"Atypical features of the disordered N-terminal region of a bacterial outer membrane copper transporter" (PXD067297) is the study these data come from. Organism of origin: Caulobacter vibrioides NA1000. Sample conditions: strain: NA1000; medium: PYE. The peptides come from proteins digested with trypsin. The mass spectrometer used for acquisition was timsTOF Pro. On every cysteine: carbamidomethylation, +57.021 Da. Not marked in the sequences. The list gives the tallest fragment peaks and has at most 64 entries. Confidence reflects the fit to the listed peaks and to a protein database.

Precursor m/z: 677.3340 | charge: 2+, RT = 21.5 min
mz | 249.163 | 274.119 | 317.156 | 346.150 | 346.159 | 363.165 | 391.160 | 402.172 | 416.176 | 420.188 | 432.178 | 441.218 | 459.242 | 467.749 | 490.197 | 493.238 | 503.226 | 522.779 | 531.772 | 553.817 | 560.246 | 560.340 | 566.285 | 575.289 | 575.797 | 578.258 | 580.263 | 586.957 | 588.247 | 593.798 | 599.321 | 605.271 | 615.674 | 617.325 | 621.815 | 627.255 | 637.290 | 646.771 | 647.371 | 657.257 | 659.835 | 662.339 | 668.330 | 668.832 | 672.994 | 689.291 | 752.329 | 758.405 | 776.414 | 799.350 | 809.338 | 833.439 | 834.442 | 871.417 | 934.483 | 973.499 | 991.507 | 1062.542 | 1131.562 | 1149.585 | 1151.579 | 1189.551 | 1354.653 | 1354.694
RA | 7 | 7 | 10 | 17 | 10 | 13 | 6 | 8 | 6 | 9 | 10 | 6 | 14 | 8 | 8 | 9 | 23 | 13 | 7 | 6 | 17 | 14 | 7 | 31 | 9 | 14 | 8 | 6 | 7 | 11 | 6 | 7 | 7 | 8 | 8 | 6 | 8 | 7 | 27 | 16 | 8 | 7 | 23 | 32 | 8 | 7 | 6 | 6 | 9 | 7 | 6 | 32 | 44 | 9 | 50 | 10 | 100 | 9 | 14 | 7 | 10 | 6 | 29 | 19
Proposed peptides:
#1 GFSAGTGESGTGVVK: 0.99
PTMs: none
Molecular formula: C57H92N16O22
Calculated monoisotopic mass: 1352.6572 Da
Precursor error: -2.8 ppm
Explained intensity: 57%
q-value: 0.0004
Source protein: Cold shock protein (cspC, D9HP82)
Protein positions: 100-114
Species: Caulobacter vibrioides
Measured neutral mass: 1352.653 Da
Fragment ions: [(274.12, "b3-H2O"), (363.17, "b4"), (402.17, "b5-H2O"), (420.19, "b5"), (467.75, "y10^2+"), (503.23, "b6-H2O"), (522.78, "y12-H2O^2+"), (531.77, "y12^2+"), (560.25, "b7-H2O"), (560.34, "y6"), (566.29, "y13-H2O^2+"), (575.29, "y13^2+"), (578.26, "b7"), (647.37, "y7"), (668.33, "precursor-H2O^2+"), (668.83, "precursor-NH3^2+"), (689.29, "b8-H2O"), (758.41, "y8-H2O"), (776.41, "y8"), (833.44, "y9"), (934.48, "y10"), (973.50, "y11-H2O"), (991.51, "y11"), (1062.54, "y12"), (1131.56, "y13-H2O"), (1149.59, "y13"), (1189.55, "b14-H2O")]